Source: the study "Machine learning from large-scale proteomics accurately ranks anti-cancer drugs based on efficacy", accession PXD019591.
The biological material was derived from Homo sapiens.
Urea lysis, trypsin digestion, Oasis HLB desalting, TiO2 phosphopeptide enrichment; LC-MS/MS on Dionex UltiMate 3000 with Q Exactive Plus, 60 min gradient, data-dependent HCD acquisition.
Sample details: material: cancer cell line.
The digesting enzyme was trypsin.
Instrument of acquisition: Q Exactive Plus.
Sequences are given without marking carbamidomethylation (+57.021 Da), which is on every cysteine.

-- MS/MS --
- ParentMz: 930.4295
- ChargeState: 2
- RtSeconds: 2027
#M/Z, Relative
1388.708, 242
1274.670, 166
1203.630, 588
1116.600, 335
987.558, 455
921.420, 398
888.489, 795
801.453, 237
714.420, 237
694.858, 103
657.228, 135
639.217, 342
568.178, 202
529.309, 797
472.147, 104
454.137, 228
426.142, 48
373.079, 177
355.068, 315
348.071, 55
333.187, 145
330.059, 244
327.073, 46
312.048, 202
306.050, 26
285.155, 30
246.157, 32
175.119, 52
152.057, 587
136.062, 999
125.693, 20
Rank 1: EY[Phospho]VNASEVSSGKPVSAR
P(correct): 0.99
Modified residues: phosphorylation on Y2
Share of listed intensity explained: 73%
Bonds covered: 13 of 16
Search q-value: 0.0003
Precursor neutral mass: 1858.844 Da
Assignments:
175.119  y1
246.157  y2
285.155  internal-VNA
333.187  y3
355.068  b2-H2O
373.079  b2
454.137  b3-H2O
472.147  b3
529.309  y5
568.178  b4-H2O
639.217  b5-H2O
657.228  b5
694.858  y14++
714.420  y7
801.453  y8
888.489  y9
921.420  precursor-H2O++
987.558  y10
1116.600  y11
1203.630  y12
1274.670  y13
1388.708  y14